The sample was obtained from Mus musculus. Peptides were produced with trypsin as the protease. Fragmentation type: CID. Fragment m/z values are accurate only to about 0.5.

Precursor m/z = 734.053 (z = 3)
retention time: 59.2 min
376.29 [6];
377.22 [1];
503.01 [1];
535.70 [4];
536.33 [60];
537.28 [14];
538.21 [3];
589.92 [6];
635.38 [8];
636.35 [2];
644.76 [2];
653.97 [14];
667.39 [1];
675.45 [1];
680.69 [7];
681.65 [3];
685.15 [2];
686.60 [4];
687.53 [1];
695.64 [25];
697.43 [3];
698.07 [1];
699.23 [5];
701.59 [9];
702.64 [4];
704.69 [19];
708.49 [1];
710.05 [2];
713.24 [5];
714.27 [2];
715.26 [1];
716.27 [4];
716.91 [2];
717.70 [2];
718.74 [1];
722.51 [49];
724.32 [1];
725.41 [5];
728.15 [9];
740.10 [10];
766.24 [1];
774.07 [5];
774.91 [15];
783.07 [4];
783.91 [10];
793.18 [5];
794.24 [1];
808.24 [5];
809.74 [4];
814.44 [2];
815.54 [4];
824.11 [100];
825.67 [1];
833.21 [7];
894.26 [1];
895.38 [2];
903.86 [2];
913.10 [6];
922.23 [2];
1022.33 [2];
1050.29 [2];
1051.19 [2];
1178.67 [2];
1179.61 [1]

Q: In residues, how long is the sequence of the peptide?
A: Residues: 15.

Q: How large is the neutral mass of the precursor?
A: 2199.137 Da. Working: subtract the proton mass 1.00728 from the m/z, then multiply by 3.

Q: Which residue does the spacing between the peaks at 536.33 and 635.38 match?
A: Delta = 99.05; match: valine (V) (residue mass 99.07).

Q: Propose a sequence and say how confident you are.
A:
  (tmt)-SSQYLNQQQTASVC(cam)K(tmt) [0.99]

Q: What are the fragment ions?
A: {"y2": 536.33, "y2 iso1": 537.28, "b8²⁺": 589.92, "y3": 635.38, "y3 iso1": 636.35, "b9²⁺": 653.97, "b10-H2O²⁺ or b4": 695.64, "b10²⁺": 704.69, "y4": 722.51, "prec-H2O³⁺": 728.15, "b11²⁺": 740.10, "b13-H2O²⁺": 824.11, "b13²⁺": 833.21, "b14²⁺": 913.10}

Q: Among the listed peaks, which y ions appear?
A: y2, y3 and y4.

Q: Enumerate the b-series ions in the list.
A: b8, b9, b10, b11, b13 and b14.

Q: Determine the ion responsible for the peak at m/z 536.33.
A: m/z 536.33 is assigned as y2, that is, the last 2 residues (CK), charge 1+.